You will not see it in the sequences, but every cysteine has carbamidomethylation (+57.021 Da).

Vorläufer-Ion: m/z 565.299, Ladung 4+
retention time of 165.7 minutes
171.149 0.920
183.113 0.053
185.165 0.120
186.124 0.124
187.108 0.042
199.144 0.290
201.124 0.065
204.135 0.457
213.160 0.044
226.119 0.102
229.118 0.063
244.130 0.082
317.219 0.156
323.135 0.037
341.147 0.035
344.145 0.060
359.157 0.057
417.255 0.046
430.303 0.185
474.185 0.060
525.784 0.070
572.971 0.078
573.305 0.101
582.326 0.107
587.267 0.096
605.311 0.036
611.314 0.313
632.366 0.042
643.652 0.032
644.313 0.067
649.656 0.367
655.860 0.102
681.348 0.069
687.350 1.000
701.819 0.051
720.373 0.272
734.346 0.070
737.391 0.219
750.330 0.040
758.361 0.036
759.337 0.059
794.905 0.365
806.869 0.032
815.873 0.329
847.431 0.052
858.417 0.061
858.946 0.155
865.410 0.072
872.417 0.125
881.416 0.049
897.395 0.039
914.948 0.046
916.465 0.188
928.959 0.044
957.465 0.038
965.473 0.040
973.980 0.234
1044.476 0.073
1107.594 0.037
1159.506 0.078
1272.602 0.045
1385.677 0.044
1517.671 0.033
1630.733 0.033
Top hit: VVLDDKDYFLFRDSDILGK (99%)
Mods: none; Chemical formula: C104H160N24O32; Calculated mass: 2257.1630 Da; Share of listed intensity explained: 76%; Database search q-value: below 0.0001
Peak annotations:
ion	m/z
y17(3+)	687.35
a2	171.15
y2	204.14
y16(3+)	649.66
y13(2+)	794.91
y15(3+)	611.31
b2	199.14
y18(3+)	720.37
y16(2+)	973.98
y12(2+)	737.39
y15(2+)	916.47
y4	430.30
y3	317.22
y14(2+)	858.95
y2-18	186.12
int. VL-28	185.17
y10(2+)	582.33
y11(2+)	655.86
y14(3+) iso1	573.31
int. DK	244.13
y14(3+)	572.97
y9(2+)	525.78
int. LD-28	201.12
int. LD	229.12
int. LDD	344.15
int. DDKD	474.19
int. DDK	359.16
b15(2+)	914.95
int. VL	213.16
y2-17	187.11
y6	632.37
y16-17(2+)	965.47

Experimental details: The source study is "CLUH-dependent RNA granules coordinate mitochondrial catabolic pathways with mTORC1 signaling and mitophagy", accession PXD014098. Species sampled: Mus musculus. Sample details: material: primary hepatocytes; genotype: liver-specific Cluh knockout. Digestion enzyme: trypsin. Instrument = Q Exactive; fragmentation = HCD.